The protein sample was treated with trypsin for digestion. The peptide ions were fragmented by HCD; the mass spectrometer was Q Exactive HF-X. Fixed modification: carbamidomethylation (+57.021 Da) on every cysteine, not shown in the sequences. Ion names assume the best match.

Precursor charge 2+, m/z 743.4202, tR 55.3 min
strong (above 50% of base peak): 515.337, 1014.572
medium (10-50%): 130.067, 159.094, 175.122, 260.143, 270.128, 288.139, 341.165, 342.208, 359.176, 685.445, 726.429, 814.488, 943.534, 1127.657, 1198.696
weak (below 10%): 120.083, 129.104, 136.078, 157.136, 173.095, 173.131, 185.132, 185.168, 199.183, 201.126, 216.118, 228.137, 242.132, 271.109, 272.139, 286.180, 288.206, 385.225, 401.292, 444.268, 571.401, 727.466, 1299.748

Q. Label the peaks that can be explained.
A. 157.136 [internal AL-CO], 159.094 [imm W], 173.095 [internal TA], 175.122 [y1], 185.132 [internal AL], 260.143 [a2], 270.128 [b2-H2O], 286.180 [internal TAL], 288.139 [b2], 288.206 [y2], 341.165 [b3-H2O], 359.176 [b3], 401.292 [y3], 571.401 [y5], 685.445 [y6], 814.488 [y7], 943.534 [y8], 1014.572 [y9], 1127.657 [y10], 1198.696 [y11], 1299.748 [y12]

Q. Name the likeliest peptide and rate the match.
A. WTALAEENGLLLR
Match confidence: 0.99

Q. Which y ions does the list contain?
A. y1, y2, y3, y5, y6, y7, y8, y9, y10, y11 and y12.